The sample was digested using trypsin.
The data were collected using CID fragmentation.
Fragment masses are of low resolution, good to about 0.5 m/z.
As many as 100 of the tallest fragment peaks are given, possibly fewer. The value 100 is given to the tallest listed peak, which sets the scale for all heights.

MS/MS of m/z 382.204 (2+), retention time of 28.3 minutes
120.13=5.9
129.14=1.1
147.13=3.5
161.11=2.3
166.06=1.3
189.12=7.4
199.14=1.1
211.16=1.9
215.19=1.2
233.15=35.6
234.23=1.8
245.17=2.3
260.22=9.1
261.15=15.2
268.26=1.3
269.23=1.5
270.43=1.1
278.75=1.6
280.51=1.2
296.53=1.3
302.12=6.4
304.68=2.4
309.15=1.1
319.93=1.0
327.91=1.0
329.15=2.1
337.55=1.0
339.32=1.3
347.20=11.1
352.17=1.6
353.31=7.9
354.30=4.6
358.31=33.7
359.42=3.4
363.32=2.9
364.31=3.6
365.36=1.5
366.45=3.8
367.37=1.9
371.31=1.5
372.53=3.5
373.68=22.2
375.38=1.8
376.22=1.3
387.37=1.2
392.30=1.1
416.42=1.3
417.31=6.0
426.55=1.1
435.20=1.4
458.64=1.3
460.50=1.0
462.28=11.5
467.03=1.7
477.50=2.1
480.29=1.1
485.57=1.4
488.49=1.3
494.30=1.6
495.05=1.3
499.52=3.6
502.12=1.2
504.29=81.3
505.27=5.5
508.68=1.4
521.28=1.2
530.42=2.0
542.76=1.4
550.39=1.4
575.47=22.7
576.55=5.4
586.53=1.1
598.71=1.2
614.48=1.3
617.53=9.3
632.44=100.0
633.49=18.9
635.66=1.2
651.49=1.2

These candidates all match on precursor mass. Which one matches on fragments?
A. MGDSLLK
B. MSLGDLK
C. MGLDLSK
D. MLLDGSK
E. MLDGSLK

C, that is, MGLDLSK.

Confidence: almost certain, 99%
Matched peaks: 147.13 = y1; 161.11 = a2; 189.12 = b2; 302.12 = b3; 347.20 = y3; 417.31 = b4; 462.28 = y4; 575.47 = y5; 576.55 = y5+i; 617.53 = b6; 632.44 = y6; 633.49 = y6+i